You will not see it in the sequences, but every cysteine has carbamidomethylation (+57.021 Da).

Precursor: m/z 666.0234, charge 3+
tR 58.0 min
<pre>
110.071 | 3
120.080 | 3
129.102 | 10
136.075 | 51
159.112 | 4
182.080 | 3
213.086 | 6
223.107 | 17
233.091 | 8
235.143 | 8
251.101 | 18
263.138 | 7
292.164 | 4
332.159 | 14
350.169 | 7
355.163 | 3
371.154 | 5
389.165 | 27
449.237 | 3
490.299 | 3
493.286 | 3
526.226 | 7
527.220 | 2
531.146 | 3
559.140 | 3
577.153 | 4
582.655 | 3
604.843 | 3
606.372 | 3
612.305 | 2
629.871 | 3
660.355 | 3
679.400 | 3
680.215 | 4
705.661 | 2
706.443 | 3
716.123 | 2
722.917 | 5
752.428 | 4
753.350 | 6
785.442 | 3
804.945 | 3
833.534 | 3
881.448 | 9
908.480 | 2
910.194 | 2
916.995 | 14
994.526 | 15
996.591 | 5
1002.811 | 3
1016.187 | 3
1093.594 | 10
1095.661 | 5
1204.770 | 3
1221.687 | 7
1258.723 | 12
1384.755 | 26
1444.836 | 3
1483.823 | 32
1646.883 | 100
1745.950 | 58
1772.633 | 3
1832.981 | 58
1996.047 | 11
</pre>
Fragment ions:
ion	m/z
y4	389.165
y5 +H	526.226
y7 +QV	753.350
y8 +K	881.448
y9 +L	994.526
y10 +V	1093.594
y11 +K	1221.687
y12 +Y	1384.755
y13 +V	1483.823
y14 +Y	1646.883
y15 +V	1745.950
y15^3	582.655
y16 +S	1832.981
y16^2	916.995
b2 +YS	251.101
b3 +V	350.169
b5 +YV	612.305
y4-H2O	371.154
y16-NH3^2	908.480
b2-H2O	233.091
b3-H2O	332.159
a2	223.107
precursor	1996.047
int(PD)	213.086
int(VY-CO)	235.143
int(VY)	263.138
int(YK)	292.164
int(SVYV)	449.237
int(VYKV)	490.299
int(KQVH)	493.286
immonium H	110.071
immonium Y	136.075
ID: YSVYVYKVLKQVHPDTG (prob. 0.99)
Modifications: none; Theoretical neutral mass: 1995.0466 Da; Precursor error: +0.9 ppm; Bonds covered: 12 of 16; Observed mass: 1995.048 Da; Residues the ladder does not order: Q11-V12, P14-G17

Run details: Sample details: organism: Homo sapiens infected with Mycobacterium bovis BCG; strain: THP-1; material: macrophage-like cells (PMA-differentiated); treatment: infection with BCG-GFP; extract: HLA class I-bound peptides (W6/32 immunoprecipitation); fraction: pooled odd HPLC fractions. The peptides were not produced by a protease digestion step. Analysis was carried out on Orbitrap Fusion Lumos.